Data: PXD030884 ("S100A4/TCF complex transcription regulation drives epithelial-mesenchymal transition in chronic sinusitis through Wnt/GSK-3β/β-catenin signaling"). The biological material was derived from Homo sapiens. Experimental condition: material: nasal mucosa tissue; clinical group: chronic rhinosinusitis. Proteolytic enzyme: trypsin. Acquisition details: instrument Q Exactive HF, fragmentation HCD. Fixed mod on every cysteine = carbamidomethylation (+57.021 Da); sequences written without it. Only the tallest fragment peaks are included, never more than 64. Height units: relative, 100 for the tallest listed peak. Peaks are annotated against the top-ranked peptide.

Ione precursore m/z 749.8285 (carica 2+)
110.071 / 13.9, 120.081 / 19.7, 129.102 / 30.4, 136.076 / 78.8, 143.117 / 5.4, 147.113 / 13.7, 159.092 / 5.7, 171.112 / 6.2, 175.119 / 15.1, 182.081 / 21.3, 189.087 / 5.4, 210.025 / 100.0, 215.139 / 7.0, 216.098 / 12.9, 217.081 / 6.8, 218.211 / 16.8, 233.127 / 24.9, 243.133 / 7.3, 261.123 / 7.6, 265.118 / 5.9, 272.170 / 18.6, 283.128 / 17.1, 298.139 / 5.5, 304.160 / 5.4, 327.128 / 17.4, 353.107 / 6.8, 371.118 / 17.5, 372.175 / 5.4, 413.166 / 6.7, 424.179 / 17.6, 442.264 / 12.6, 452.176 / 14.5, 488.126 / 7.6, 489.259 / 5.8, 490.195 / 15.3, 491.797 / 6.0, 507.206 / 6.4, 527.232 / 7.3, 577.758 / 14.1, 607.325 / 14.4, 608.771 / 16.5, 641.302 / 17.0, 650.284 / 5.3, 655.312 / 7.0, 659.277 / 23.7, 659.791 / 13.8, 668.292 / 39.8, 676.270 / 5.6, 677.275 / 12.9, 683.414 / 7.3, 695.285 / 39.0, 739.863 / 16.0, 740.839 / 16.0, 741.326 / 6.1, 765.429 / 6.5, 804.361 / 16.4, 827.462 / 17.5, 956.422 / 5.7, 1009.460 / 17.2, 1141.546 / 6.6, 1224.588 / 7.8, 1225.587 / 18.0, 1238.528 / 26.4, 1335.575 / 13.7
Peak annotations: imm. Y 136.08, imm. W 159.09, y1+ 182.08, a2+ 233.13, b2+ 261.12, y2-H2O+ 265.12, y2+ 283.13, internal-PAE 298.14, internal-PGGD 327.13, internal-PAED 413.17, b5+ 490.20, b11++ 608.77, internal-PGGDWK 641.30, b12-H2O++ 650.28, y12-NH3++ 659.79, y12++ 668.29, b6+ 676.27, y6-H2O+ 677.28, y6+ 695.29, parent-NH3++ 741.33, b7+ 804.36, y8+ 1009.46, y11+ 1238.53, y12+ 1335.58
Proposed peptide: YPGGDWKPAEDTY (99%)
Modified residues: none; Chemical formula: C69H91N15O23; Calculated mass: 1497.6412 Da; Precursor mass error: +0.8 ppm; Backbone bonds with an ion: 7 of 12; Protein: Myoferlin (MYOF, Q9NZM1); Organism: Homo sapiens; Termini: one end was not made by the enzyme; Residues the ladder does not order: G3-D5, P8-D11